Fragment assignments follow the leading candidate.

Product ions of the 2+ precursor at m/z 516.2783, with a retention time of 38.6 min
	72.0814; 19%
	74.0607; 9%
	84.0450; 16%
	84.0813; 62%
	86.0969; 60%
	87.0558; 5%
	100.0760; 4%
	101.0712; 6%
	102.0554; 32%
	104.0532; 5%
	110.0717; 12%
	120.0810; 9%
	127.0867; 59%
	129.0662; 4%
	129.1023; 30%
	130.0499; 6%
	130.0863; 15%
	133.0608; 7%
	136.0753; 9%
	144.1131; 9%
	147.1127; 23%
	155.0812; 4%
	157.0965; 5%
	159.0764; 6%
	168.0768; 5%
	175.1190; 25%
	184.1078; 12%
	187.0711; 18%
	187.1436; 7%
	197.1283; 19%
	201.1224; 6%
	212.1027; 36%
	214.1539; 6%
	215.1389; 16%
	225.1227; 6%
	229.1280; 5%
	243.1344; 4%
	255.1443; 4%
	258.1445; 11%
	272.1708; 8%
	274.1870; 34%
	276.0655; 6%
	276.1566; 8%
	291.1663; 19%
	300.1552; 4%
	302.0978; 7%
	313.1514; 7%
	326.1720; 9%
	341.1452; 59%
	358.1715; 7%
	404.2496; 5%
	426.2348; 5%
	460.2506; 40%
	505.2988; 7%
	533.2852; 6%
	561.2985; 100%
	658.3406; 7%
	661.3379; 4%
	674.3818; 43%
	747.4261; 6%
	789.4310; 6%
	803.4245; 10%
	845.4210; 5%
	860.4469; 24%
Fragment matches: [(175.1190, "y1"), (274.1870, "y2"), (460.2506, "y4"), (561.2985, "y5"), (674.3818, "y6"), (803.4245, "y7"), (860.4469, "y8"), (229.1280, "b2"), (358.1715, "b3"), (212.1027, "b2-NH3"), (341.1452, "b3-NH3"), (144.1131, "a1"), (159.0764, "int. TG"), (187.0711, "int. GE"), (187.1436, "int. IT-CO"), (197.1283, "int. IT-H2O"), (215.1389, "int. IT"), (225.1227, "int. EI-H2O"), (243.1344, "int. EI"), (300.1552, "int. GEI"), (72.0814, "imm V"), (74.0607, "imm T"), (84.0450, "imm E-H2O"), (84.0813, "imm K-NH3"), (86.0969, "imm L/I"), (102.0554, "imm E")]
Match: [Carbamyl]-KGEITGEVR, 50% / [Carbamyl]-KGELTGEVR, 50%
Mass alone cannot separate the I and L versions.
Precursor neutral mass: 1030.542 Da

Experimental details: Sample species: Homo sapiens. The sample: material: cell line; strain: JHOS2. The protein sample was treated with trypsin for digestion. Fragmentation method: HCD.